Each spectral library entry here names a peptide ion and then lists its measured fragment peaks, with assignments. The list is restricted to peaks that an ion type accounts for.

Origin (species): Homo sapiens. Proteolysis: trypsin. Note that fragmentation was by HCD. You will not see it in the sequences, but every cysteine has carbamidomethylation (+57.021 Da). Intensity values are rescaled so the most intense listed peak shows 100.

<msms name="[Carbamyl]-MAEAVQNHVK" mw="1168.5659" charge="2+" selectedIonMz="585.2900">
<mz>110.072 129.103 130.086 147.059 147.113 173.092 175.054 201.087 228.135 237.134 246.091 246.181 272.125 375.133 383.240 446.172 479.238 497.285 608.317 625.341 724.411 778.417 795.449 907.472 924.490 978.505 995.529</mz>
<intensity>26 34 25 38 42 8 100 31 7 8 55 10 16 38 17 17 11 19 19 36 45 14 61 9 33 7 38</intensity>
<ion>"H immonium" "y1-H2O" "y1-NH3" "a1" "y1" "internal AE-CO" "b1" "internal AE" "internal VQ" "internal HV" "b2" "y2" "internal AEA" "b3" "y3" "b4" "internal VQNH" "y4" "y5-NH3" "y5" "y6" "y7-NH3" "y7" "y8-NH3" "y8" "y9-NH3" "y9"</ion>
</msms>
Certainty: very strong

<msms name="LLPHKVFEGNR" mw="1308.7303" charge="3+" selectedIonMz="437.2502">
<mz>102.056 110.072 120.081 175.120 199.181 207.124 227.176 235.120 266.162 346.183 361.863 362.194 425.230 475.226 493.762 533.288 533.775 542.289 622.293 721.363 849.457</mz>
<intensity>8 89 43 36 92 20 7 100 24 35 28 30 21 20 69 4 5 37 47 93 96</intensity>
<ion>"E immonium" "H immonium" "F immonium" "y1" "a2" "internal PH-CO" "b2" "internal PH" "internal HK" "y3" "y9 3+" "y9 3+ isotope" "y7 2+" "y4" "y8 2+" "y9-H2O 2+" "y9-NH3 2+" "y9 2+" "y5" "y6" "y7"</ion>
</msms>
Certainty: very strong

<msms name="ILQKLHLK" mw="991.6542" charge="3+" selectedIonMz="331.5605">
<mz>110.072 129.103 130.087 147.113 199.182 223.156 227.177 242.151 242.188 251.151 260.198 319.720 364.237 375.241 379.248 397.260 440.295 492.332 510.341 638.441 733.473 749.470 766.502</mz>
<intensity>21 52 25 52 48 4 7 28 6 49 28 4 6 100 8 32 84 11 19 67 5 10 7</intensity>
<ion>"H immonium" "y1-H2O" "y1-NH3" "y1" "a2" "internal LH-CO" "b2" "internal LQ" "y2-H2O" "internal LH" "y2" "y5 2+" "internal LHL" "y6-NH3 2+" "y3-H2O" "y3" "y7 2+" "y4-H2O" "y4" "y5" "b6" "y6-NH3" "y6"</ion>
</msms>
Certainty: very strong

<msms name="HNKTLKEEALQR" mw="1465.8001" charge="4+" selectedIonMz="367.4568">
<mz>110.071 175.119 252.109 285.167 286.151 303.177 380.204 416.261 487.296 526.277 526.783 745.381</mz>
<intensity>17 18 17 7 24 100 20 49 7 4 5 7</intensity>
<ion>"H immonium" "y1" "b2" "y2-H2O" "y2-NH3" "y2" "b3" "y3" "y4" "b9 2+" "b9 2+ isotope" "y6"</ion>
</msms>
Certainty: very strong